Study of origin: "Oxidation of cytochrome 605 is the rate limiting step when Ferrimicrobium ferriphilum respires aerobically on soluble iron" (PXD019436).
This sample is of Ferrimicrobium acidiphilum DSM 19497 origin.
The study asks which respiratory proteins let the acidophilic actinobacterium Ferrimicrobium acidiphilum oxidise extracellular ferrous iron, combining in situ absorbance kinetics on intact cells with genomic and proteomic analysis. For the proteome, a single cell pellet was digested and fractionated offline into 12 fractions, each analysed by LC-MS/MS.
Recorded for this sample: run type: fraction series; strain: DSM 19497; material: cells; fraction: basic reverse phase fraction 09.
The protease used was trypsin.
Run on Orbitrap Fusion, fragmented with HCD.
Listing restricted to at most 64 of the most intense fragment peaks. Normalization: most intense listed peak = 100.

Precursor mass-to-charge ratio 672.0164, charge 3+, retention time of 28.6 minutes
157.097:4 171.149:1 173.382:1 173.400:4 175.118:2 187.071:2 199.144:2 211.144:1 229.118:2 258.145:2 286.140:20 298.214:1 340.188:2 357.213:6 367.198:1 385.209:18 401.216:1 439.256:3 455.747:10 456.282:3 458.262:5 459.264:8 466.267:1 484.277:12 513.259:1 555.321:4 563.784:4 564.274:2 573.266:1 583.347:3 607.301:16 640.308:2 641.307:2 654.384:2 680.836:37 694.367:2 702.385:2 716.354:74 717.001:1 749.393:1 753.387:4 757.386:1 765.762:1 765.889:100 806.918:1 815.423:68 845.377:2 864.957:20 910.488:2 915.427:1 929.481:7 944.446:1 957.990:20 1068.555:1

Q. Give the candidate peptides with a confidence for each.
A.
#1 VGEVVVAFSTDQAGPRPER (confidence 0.99)

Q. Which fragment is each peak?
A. 157.097 (b2), 171.149 (int(VV-CO)), 175.118 (y1), 187.071 (int(GE)), 199.144 (int(VV)), 229.118 (int(EV)), 258.145 (a3), 286.140 (b3), 298.214 (int(VVV)), 357.213 (a4), 367.198 (b4-H2O), 385.209 (b4), 401.216 (y3), 455.747 (y8²⁺), 456.282 (a5), 466.267 (b5-H2O), 484.277 (b5), 513.259 (y9²⁺), 563.784 (y10²⁺), 583.347 (b6), 607.301 (y11²⁺), 654.384 (b7), 680.836 (y12²⁺), 694.367 (y6-NH3), 716.354 (y13²⁺), 765.889 (y14²⁺), 815.423 (y15²⁺), 864.957 (y16²⁺), 910.488 (y8), 929.481 (y17²⁺), 957.990 (y18²⁺)

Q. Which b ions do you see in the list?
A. b2, b3, b4, b5, b6 and b7.